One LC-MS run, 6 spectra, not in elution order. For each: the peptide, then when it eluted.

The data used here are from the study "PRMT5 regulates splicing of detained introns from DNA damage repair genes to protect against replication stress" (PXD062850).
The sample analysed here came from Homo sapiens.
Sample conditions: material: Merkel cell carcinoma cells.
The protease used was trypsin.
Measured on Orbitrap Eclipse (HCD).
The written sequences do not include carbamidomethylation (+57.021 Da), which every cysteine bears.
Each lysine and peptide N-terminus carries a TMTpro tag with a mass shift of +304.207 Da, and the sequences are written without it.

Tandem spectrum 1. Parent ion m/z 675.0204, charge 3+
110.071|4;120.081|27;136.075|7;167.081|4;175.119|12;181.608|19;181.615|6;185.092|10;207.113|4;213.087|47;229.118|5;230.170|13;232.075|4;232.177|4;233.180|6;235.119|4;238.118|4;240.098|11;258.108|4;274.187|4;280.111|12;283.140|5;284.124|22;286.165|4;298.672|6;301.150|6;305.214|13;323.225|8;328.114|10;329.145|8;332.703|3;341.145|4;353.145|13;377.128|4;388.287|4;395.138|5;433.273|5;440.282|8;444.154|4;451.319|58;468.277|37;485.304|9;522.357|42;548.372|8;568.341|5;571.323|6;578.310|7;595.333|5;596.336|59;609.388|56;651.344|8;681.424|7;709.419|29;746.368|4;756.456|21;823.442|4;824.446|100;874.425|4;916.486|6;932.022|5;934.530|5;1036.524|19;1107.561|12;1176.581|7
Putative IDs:
- YQIDPDACFSAK (0.99)
Fragment ions: imm(F) 120.081 | imm(Y) 136.075 | int DP-CO 185.092 | int DP 213.087 | int ID 229.118 | int AC 232.075 | int PDA 284.124 | cleaved tag 305.214 | int DPD 328.114 | int CFS-H2O 377.128 | int CFS 395.138 | a(1) 440.282 | int PDAC 444.154 | y(1) 451.319 | b(1) 468.277 | y(2) 522.357 | a(2) 568.341 | b(2) 596.336 | y(3) 609.388 | a(3) 681.424 | b(3) 709.419 | y(4) 756.456 | b(4) 824.446 | y(5) 916.486 | b(6) 1036.524 | b(7) 1107.561
Retention time: 37.5 min

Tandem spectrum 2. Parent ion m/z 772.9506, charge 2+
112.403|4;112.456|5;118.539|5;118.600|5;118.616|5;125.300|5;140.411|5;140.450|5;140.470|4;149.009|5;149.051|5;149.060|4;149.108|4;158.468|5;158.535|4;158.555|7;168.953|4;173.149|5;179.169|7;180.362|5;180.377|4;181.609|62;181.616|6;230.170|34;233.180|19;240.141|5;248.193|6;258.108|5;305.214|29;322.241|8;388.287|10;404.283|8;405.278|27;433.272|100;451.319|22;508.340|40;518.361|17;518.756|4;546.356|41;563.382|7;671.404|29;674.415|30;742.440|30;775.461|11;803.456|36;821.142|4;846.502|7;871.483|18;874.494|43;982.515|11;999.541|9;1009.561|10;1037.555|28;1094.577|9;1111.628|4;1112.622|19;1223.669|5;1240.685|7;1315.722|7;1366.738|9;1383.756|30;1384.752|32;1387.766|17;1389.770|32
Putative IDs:
- QIQEAYGK (0.99)
Fragment ions: int QE 258.108 | cleaved tag 305.214 | a(1) 405.278 | b(1) 433.272 | y(1) 451.319 | y(2) 508.340 | a(2) 518.361 | b(2) 546.356 | y(3) 671.404 | b(3) 674.415 | y(4) 742.440 | a(4) 775.461 | b(4) 803.456 | a(5) 846.502 | y(5) 871.483 | b(5) 874.494 | y(6)-NH3 982.515 | y(6) 999.541 | a(6) 1009.561 | b(6) 1037.555 | b(7) 1094.577 | y(7) 1112.622
Retention time: 17.1 min

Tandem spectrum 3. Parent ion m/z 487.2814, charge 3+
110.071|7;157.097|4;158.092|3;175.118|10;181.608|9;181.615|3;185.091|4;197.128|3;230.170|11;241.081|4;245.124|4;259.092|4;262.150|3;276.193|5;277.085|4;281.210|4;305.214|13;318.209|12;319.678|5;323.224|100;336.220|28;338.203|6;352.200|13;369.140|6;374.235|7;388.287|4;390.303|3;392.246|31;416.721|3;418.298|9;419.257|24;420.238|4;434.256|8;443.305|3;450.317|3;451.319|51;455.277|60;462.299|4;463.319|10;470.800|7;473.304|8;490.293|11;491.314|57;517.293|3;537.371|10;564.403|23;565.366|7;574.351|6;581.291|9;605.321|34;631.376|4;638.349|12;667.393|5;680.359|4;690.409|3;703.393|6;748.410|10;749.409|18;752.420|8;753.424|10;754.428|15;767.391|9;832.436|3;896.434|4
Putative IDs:
- SVM(+15.99)EELK (0.99)
Fragment ions: cleaved tag 305.214 | b(1) 392.246 | y(1) 451.319 | a(2) 463.319 | b(2)-H2O 473.304 | b(2) 491.314 | y(2) 564.403 | b(3)-CH4SO 574.351 | b(3) 638.349 | b(4)-CH4SO 703.393 | b(4) 767.391 | b(5)-CH4SO 832.436 | b(5) 896.434
Retention time: 18.7 min

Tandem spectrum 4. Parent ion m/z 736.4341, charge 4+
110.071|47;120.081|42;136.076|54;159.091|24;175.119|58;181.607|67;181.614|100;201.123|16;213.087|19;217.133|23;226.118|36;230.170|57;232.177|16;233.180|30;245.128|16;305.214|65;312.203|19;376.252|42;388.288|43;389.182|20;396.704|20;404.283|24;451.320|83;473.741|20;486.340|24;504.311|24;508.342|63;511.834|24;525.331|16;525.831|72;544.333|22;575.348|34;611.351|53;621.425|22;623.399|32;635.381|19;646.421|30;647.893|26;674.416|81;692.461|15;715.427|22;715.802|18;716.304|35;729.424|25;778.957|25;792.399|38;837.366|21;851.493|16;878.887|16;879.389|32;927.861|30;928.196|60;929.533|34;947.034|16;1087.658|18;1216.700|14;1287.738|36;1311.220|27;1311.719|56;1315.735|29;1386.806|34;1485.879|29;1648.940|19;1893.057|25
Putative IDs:
- AQNKPFYVVAESFKFVR (0.99)
Fragment ions: imm(F) 120.081 | imm(Y) 136.076 | y(1) 175.119 | cleaved tag 305.214 | b(1) 376.252 | b(2) 504.311 | b(4)++ 525.831 | y(6)++ 544.333 | b(6)++ 647.893 | b(7)++ 729.424 | b(8)++ 778.957 | y(13)++ 947.034 | y(6) 1087.658 | y(7) 1216.700 | y(8) 1287.738 | y(9) 1386.806 | y(10) 1485.879 | y(11) 1648.940 | y(13) 1893.057
Retention time: 65.1 min

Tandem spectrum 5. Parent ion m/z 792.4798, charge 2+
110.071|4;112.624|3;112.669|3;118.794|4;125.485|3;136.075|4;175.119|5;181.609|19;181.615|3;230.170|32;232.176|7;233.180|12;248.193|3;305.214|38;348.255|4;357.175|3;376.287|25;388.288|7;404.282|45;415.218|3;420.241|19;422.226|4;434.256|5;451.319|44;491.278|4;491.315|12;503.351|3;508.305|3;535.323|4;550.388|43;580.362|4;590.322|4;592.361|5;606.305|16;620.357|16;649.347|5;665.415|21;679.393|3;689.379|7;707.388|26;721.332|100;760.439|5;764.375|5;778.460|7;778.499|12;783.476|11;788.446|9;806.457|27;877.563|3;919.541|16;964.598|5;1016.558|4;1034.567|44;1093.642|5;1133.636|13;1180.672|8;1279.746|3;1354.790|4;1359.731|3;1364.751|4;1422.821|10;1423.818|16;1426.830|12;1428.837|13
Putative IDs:
- VSESVIDVK (0.99)
Fragment ions: cleaved tag 305.214 | a(1) 376.287 | b(1) 404.282 | int SVID 415.218 | y(1) 451.319 | b(2) 491.315 | y(2) 550.388 | a(3) 592.361 | b(3) 620.357 | y(3) 665.415 | a(4) 679.393 | b(4)-H2O 689.379 | b(4) 707.388 | a(5) 778.460 | y(4) 778.499 | precursor-H2O++ 783.476 | b(5)-H2O 788.446 | b(5) 806.457 | y(5) 877.563 | b(6) 919.541 | y(6) 964.598 | b(7)-H2O 1016.558 | b(7) 1034.567 | y(7) 1093.642 | b(8) 1133.636 | y(8) 1180.672
Retention time: 33.5 min

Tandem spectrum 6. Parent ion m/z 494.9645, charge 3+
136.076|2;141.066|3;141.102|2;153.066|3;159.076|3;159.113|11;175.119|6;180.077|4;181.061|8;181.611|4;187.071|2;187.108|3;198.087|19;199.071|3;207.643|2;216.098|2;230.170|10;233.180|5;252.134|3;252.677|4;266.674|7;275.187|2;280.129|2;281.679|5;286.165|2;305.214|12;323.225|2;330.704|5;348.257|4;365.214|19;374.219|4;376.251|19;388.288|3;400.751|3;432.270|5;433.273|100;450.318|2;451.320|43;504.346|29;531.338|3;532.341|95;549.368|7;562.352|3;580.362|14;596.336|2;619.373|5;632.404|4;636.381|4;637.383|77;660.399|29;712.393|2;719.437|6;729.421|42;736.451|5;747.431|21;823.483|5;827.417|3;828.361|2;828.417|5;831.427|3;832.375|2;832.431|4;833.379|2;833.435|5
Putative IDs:
- AGVQSVGEK (0.99)
Fragment ions: int GE-CO 159.076 | int SV-CO 159.113 | int GE 187.071 | int SV 187.108 | int QS-H2O 198.087 | int QS 216.098 | y(2)-H2O++ 281.679 | cleaved tag 305.214 | a(1) 348.257 | b(1) 376.251 | b(2) 433.273 | y(1) 451.320 | a(3) 504.346 | b(3) 532.341 | y(2)-H2O 562.352 | y(2) 580.362 | y(3)-H2O 619.373 | a(4) 632.404 | y(3) 637.383 | b(4) 660.399 | a(5) 719.437 | b(5)-H2O 729.421 | y(4) 736.451 | b(5) 747.431 | y(5) 823.483
Retention time: 14.7 min